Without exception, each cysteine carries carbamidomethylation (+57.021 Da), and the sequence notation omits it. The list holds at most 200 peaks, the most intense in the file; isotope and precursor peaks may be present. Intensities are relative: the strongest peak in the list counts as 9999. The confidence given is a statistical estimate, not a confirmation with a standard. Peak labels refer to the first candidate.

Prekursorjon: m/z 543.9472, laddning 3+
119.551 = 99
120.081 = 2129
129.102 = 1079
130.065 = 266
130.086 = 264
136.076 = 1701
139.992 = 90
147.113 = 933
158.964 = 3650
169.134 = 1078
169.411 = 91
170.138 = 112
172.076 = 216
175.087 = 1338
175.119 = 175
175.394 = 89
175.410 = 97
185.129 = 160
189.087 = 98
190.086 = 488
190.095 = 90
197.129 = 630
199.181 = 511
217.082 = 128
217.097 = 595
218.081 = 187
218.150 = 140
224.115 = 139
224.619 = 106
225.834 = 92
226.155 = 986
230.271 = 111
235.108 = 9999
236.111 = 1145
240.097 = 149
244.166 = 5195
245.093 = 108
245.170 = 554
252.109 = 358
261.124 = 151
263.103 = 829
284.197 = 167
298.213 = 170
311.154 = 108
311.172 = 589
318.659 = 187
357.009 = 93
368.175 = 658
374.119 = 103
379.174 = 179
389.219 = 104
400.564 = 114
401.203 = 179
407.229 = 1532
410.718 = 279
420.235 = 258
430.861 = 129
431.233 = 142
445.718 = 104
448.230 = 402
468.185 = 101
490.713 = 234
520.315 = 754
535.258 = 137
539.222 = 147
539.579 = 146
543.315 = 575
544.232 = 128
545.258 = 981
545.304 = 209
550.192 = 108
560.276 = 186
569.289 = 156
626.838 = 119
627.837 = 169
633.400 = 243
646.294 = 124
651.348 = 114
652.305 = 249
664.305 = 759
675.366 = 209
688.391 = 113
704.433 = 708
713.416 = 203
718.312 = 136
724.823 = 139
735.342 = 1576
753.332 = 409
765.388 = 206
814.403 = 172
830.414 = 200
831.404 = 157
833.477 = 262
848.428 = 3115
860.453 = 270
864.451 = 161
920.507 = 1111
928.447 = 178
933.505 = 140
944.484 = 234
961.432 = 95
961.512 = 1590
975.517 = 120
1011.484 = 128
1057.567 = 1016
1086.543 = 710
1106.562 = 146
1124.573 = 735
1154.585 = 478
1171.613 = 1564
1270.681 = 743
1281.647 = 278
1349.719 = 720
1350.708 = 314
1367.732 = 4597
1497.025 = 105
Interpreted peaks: 235.108 = a2+, 244.166 = y2+, 1367.732 = y12+, 120.081 = imm(F), 136.076 = imm(Y), 1171.613 = y10+, 407.229 = y3+, 236.111 = a2+ iso1, 920.507 = y8+, 129.102 = y1-H2O+, 169.134 = int(PV-CO), 1057.567 = y9+, 226.155 = y2-H2O+, 147.113 = y1+, 263.103 = b2+, 664.305 = int(PVNHSE), 520.315 = y4+, 1270.681 = y11+, 1349.719 = y12-H2O+, 704.433 = y6+, 197.129 = int(PV), 311.172 = int(PVN), 245.170 = y2+ iso1, 1154.585 = y10-NH3+, 448.230 = int(PVNH), 252.109 = int(NH), 130.086 = y1-NH3+, 833.477 = y7+, 633.400 = y5+, 490.713 = b9-NH3++, 675.366 = y12-H2O++, 401.203 = int(SEAI), 298.213 = int(AII), 185.129 = int(AI), 261.124 = int(YP), 224.115 = int(NH-CO), 217.082 = int(SE), 626.838 = y11-H2O++, 170.138 = int(PV-CO) iso1, 245.093 = b2-H2O+, 389.219 = y3-H2O+, 468.185 = int(NHSE), 189.087 = int(SE-CO)
Leading candidate: DFPVNHSEAIIYPK (near certain, 99%)
Formula: C76H112N18O22; Species: Nitrososphaera viennensis; Order not shown by the fragments: D1-F2

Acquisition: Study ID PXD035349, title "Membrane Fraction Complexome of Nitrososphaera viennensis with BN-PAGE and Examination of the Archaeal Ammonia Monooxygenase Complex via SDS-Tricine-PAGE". The sample originates from Nitrososphaera viennensis EN76. The sample: strain: EN76; material: membrane fraction; medium: freshwater medium with ammonium chloride and pyruvate; setting: continuous bioreactor culture; extract: n-dodecyl-beta-D-maltoside solubilised membrane proteins, gel bands. Proteins were proteolysed with trypsin. Spectra were acquired on Q Exactive HF. Where isotope peaks gave a fragment's charge, it was converted to its singly charged m/z.